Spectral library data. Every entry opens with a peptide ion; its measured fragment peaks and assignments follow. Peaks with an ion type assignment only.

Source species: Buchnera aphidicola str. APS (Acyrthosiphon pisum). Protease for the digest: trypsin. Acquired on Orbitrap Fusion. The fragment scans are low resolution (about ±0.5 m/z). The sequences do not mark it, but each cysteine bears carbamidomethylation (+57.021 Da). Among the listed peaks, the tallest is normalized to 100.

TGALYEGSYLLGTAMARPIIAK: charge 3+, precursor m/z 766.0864
129.15;37 <y1-H2O>, 136.13;59 <imm(Y)>, 147.13;33 <y1>, 159.06;61 <b2>, 201.15;38 <y2-NH3>, 218.16;20 <y2>, 230.10;100 <b3>, 343.26;23 <b4>
506.23;15 <b5>, 541.49;20 <y5>, 564.87;18 <y11++>, 621.61;17 <y12++>, 803.24;17 <y15++>, 831.69;48 <y16++>, 896.22;58 <y17++>, 970.69;25 <y9>
971.71;17 <y9 isotope>, 977.78;77 <y18++>, 1071.74;17 <y10>, 1128.73;65 <y11>, 1129.70;28 <y11 isotope>, 1241.86;29 <y12>, 1242.87;22 <y12 isotope>
Posterior probability: 99%

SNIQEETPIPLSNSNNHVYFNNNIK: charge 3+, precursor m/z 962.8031
129.14;9 <y1-H2O>, 136.12;8 <imm(Y)>, 147.05;9 <y1>, 185.08;14 <b2-NH3>, 202.04;38 <b2>, 242.17;9 <y2-H2O>, 315.25;15 <b3>, 488.25;5 <y4>
572.18;8 <b5>, 749.46;17 <y6>, 789.52;7 <y13++>, 833.02;17 <y14++>, 912.53;24 <y7>, 913.55;9 <y7 isotope>, 938.28;100 <y16++>, 1043.26;55 <y18++>
1093.86;22 <y19++>, 1222.62;8 <b11 or y21++>
Posterior probability: 99%

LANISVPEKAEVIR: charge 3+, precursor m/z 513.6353
157.14;33 <a2 or y1-H2O>, 175.12;25 <y1>, 185.15;32 <b2>, 288.29;6 <y2>, 299.22;19 <b3>, 387.18;13 <y3>, 412.30;8 <b4>, 471.39;71 <y8++>
481.33;7 <b5-H2O>, 521.09;8 <y9++>, 555.37;6 <y10-H2O++>, 564.38;10 <y10++>, 587.39;21 <y5>, 621.04;7 <y11++>, 678.16;22 <y12++>, 713.56;14 <y13++>
715.57;15 <y6>, 941.60;100 <y8>, 942.57;25 <y8 isotope>, 1127.75;16 <y10>, 1128.68;8 <y10 isotope>
Posterior probability: 99%